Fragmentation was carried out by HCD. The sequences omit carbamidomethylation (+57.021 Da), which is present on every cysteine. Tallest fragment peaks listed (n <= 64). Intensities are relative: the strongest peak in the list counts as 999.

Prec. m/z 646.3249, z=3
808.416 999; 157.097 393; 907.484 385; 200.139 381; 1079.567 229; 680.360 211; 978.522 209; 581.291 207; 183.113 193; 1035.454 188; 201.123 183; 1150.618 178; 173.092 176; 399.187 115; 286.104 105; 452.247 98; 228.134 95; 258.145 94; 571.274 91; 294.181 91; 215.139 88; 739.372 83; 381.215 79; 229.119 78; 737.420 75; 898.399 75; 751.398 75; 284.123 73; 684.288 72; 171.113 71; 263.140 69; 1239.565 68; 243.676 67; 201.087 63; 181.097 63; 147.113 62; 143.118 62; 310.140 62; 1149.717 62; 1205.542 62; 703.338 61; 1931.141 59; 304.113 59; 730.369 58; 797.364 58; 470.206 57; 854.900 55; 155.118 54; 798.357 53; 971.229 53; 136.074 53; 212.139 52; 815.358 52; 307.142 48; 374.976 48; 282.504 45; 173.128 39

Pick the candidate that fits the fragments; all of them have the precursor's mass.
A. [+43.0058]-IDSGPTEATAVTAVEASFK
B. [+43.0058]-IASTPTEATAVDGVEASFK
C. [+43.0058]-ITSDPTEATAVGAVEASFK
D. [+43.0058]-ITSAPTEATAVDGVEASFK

It's C: [+43.0058]-ITSDPTEATAVGAVEASFK.

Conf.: 90%
Peak labels: internal-AV-CO at 143.118; y1 at 147.113; b1 at 157.097; internal-AV at 171.113; internal-AT at 173.092; internal-EA at 201.087; internal-VE-CO at 201.123; internal-AVG at 228.134; internal-VE at 229.119; b2 at 258.145; internal-TSD-H2O at 286.104; y2 at 294.181; internal-TSD at 304.113; y3 at 381.215; internal-PTEA at 399.187; y4 at 452.247; internal-PTEATA at 571.274; y5 at 581.291; y6 at 680.360; y15-H2O++ at 730.369; y15++ at 739.372; y7 at 751.398; y8 at 808.416; y9 at 907.484; y10 at 978.522; y11 at 1079.567; y12 at 1150.618; b13-H2O at 1239.565